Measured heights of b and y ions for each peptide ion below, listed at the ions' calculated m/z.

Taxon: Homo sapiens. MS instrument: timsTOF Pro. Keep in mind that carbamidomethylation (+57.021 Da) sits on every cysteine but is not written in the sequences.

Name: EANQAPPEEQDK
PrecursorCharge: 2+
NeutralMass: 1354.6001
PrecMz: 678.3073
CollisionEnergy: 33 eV
masses: [390.198,443.188,514.226,745.336,842.389,913.426]
heights: [41.3,43.0,47.2,39.6,100.0,44.7]
label: ["y(3)","b(4)","b(5)","y(6)","y(7)","y(8)"]

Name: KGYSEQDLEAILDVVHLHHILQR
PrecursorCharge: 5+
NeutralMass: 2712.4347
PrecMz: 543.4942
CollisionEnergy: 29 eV
masses: [283.134,349.187,416.262,436.219,527.307,565.262,576.841,626.375,666.405,683.889,693.320,740.431,781.391,803.464,808.347,897.013,899.455,916.548,921.431,1053.606,1121.511,1152.675]
heights: [15.2,72.9,64.3,40.4,70.8,50.3,83.4,80.1,74.9,78.8,57.6,72.2,60.3,78.8,20.5,26.5,41.1,100.0,23.2,28.5,50.3,39.1]
label: ["b(5)++","b(3)","y(3)","b(4)","y(8)++","b(5)","y(9)++","y(10)++","y(5)","y(11)++","b(6)","y(12)++","b(14)++","y(6)","b(7)","y(15)++","b(16)++","y(7)","b(8)","y(8)","b(10)","y(9)"]

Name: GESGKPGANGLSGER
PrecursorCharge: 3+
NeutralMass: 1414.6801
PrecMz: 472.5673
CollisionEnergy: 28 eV
masses: [361.183,448.215,479.241,561.299,618.321,803.401,860.422,957.475]
heights: [80.3,85.0,100.0,41.5,41.5,64.6,84.4,26.5]
label: ["y(3)","y(4)","y(10)++","y(5)","y(6)","y(8)","y(9)","y(10)"]

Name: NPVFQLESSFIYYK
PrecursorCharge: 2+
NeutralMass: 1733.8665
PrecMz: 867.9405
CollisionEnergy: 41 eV
masses: [311.171,473.239,1036.499,1149.583,1277.641]
heights: [100.0,80.0,58.6,88.0,69.3]
label: ["b(3)","y(3)","y(8)","y(9)","y(10)"]

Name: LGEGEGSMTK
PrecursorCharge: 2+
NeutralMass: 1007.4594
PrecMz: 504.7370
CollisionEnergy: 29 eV
masses: [248.160,300.155,379.201,466.233,486.219,523.254,652.297,709.319,838.361,862.361,895.383]
heights: [19.2,22.9,17.0,35.5,26.9,27.8,13.2,96.7,35.5,16.1,100.0]
label: ["y(2)","b(3)","y(3)","y(4)","b(5)","y(5)","y(6)","y(7)","y(8)","b(9)","y(9)"]

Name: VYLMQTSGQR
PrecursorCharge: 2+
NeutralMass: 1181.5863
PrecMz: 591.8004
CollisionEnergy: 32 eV
masses: [263.139,447.231,548.279,676.337,807.378,920.462,1083.525]
heights: [61.2,39.4,51.2,42.4,100.0,42.4,50.6]
label: ["b(2)","y(4)","y(5)","y(6)","y(7)","y(8)","y(9)"]

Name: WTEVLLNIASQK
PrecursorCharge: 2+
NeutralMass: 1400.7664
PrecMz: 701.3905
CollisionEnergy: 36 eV
masses: [417.177,516.245,629.329,773.452,886.536,1114.647,1215.694]
heights: [63.8,81.0,65.7,100.0,41.9,17.1,57.1]
label: ["b(3)","b(4)","b(5)","y(7)","y(8)","y(10)","y(11)"]

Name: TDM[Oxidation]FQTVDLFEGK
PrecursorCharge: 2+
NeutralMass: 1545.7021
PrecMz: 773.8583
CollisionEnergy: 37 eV
masses: [204.134,217.082,333.177,364.117,480.245,511.186,593.329,639.244,708.356,740.292,807.425,839.360,908.472,954.387,1036.531,1067.471,1183.599,1214.540,1330.635,1343.582]
heights: [1.5,18.1,14.2,40.6,33.9,20.0,24.4,22.2,40.5,11.1,31.3,10.2,100.0,14.0,50.0,11.3,21.6,8.6,3.2,13.0]
label: ["y(2)","b(2)","y(3)","b(3)","y(4)","b(4)","y(5)","b(5)","y(6)","b(6)","y(7)","b(7)","y(8)","b(8)","y(9)","b(9)","y(10)","b(10)","y(11)","b(11)"]

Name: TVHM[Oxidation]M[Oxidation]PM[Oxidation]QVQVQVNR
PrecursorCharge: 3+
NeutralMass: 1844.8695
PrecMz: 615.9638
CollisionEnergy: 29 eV
masses: [388.230,438.674,502.704,516.289,552.238,607.819,615.357,616.267,632.253,743.416,823.384,842.484,876.341,970.543,1004.400,1103.468,1231.527]
heights: [50.6,100.0,45.9,66.3,88.4,76.2,58.7,79.1,28.5,61.0,50.6,33.1,37.2,37.2,38.4,26.2,59.9]
label: ["y(3)","b(7)++","b(8)++","y(4)","b(9)++","y(10)++","y(5)","b(10)++","b(5)","y(6)","y(13)++","y(7)","b(7)","y(8)","b(8)","b(9)","b(10)"]

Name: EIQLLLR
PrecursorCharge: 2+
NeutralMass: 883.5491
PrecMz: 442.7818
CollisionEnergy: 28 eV
masses: [288.203,371.193,401.287,514.371,642.430,755.514]
heights: [37.7,35.5,30.9,26.0,100.0,23.5]
label: ["y(2)","b(3)","y(3)","y(4)","y(5)","y(6)"]